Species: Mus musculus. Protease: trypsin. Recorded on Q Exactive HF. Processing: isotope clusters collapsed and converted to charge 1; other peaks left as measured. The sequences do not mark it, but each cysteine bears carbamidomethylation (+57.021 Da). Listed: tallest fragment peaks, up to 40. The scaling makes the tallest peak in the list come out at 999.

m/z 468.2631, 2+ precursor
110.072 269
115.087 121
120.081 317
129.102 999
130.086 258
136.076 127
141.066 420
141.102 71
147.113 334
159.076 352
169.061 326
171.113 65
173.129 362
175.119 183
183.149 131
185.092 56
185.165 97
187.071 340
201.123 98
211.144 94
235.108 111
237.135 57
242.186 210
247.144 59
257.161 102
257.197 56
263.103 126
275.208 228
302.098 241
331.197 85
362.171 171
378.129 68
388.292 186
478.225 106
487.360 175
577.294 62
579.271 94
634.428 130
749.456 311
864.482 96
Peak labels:
- F immonium, 120.081
- y(1)-H2O, 129.102
- y(1)-NH3, 130.086
- y(1), 147.113
- a(2), 159.076
- b(2)-H2O, 169.061
- b(2), 187.071
- int DF-CO, 235.108
- int LK, 242.186
- int FV, 247.144
- y(2)-H2O, 257.197
- int DF, 263.103
- y(2), 275.208
- b(3), 302.098
- int DFV, 362.171
- int DDF, 378.129
- y(3), 388.292
- y(4), 487.360
- y(5), 634.428
- y(6), 749.456
- y(7), 864.482
First choice: ADDFVLKK (99%)
Elemental formula: C43H70N10O13; Theoretical neutral mass: 934.5124 Da; Error: -0.8 ppm; Intensity explained: 66%; Bonds covered: 7 of 7; Source protein: Lysine-specific demethylase 9 (Rsbn1, Q80T69); Residues: 246-253; Protein's organism: Mus musculus; Observed mass: 934.512 Da